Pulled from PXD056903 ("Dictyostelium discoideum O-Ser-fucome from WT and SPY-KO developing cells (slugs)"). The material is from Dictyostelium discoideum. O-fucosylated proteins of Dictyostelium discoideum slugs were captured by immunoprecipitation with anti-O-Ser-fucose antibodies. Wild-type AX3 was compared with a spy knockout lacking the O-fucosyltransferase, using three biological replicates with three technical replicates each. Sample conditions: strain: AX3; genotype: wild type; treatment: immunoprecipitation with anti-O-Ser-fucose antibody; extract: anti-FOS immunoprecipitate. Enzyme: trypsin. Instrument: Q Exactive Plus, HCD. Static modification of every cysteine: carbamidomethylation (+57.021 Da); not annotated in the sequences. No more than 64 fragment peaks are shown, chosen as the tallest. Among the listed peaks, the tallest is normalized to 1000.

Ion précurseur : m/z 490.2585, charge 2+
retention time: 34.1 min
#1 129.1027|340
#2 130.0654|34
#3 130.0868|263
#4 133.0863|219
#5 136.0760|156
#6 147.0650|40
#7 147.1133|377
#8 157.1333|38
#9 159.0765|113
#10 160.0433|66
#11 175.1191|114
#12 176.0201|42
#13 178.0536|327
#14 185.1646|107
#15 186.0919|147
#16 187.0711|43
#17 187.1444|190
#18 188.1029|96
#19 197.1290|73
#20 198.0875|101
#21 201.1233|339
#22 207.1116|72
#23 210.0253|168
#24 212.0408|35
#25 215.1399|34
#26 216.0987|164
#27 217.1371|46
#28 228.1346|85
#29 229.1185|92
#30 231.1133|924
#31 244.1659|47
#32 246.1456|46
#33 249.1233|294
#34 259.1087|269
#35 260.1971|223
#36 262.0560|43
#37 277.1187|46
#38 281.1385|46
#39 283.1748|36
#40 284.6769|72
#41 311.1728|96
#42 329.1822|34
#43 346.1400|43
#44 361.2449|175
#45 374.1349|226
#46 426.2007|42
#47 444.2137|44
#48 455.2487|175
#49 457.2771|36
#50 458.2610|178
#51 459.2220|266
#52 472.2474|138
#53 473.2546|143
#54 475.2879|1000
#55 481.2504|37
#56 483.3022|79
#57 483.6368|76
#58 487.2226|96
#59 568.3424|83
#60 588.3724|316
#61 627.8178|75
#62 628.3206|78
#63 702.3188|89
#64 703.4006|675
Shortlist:
* EFDINTLK	confident
Modifications: none | Chemical formula: C44H70N10O15 | Precursor error: +0.2 ppm | Bond coverage: 6 of 7 | Precursor neutral mass: 978.502 Da
Ion assignments: 129.10 y1-H2O, 130.09 y1-NH3, 147.11 y1, 187.14 int(TL-CO), 188.10 int(NT-CO), 197.13 int(TL-H2O), 198.09 int(NT-H2O), 201.12 int(DI-CO), 215.14 int(TL), 216.10 int(NT), 228.13 int(IN), 229.12 int(DI), 249.12 a2, 259.11 b2-H2O, 260.20 y2, 277.12 b2, 311.17 int(INT-H2O), 329.18 int(INT), 361.24 y3, 374.13 b3-H2O, 457.28 y4-H2O, 458.26 y4-NH3, 475.29 y4, 481.25 parent-H2O++, 487.22 b4-H2O, 588.37 y5, 703.40 y6